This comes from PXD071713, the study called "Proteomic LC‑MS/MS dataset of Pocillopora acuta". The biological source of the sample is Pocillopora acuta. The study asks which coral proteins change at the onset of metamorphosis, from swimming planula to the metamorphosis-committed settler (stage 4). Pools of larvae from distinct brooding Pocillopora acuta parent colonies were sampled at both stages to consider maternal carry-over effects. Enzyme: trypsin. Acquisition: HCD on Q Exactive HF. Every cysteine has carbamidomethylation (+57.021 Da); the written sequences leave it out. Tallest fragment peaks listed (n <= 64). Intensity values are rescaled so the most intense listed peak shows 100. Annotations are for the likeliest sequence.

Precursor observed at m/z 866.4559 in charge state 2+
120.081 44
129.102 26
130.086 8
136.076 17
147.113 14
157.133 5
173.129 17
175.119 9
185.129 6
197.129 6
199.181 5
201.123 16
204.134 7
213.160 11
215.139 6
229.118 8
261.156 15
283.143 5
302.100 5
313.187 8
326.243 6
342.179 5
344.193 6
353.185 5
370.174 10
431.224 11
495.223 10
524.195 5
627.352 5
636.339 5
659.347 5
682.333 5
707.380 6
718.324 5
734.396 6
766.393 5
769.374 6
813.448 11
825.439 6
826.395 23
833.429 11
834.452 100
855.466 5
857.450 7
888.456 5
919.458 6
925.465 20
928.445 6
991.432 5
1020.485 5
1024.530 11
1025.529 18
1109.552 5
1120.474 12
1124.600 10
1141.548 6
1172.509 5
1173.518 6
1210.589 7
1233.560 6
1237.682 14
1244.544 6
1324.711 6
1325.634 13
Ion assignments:
147.113	y1
204.134	y2
261.156	y3
495.223	y5
707.380	y7
919.458	y9
659.347	y12^2
766.393	y14^2
201.123	b2
813.448	b7
1025.529	b9
1124.600	b10
1237.682	b11
1324.711	b12
129.102	y1-18
130.086	y1-17
344.193	y4-64
431.224	y5-64
734.396	y14-64^2
173.129	a2
834.452	precursor-64^2
857.450	precursor-18^2
Candidate sequences: {"SIVDELRPDVISM[+15.9949]GGK": "90%"}
Mods: oxidation on M13; Calculated monoisotopic mass: 1730.8873 Da; Precursor error: +5.7 ppm; Explained intensity: 48%; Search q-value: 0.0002; Protein: Small ribosomal subunit protein RACK1 (pdam_00018642, A0A3M6UDV1); Location: 265-280; Observed mass: 1730.897 Da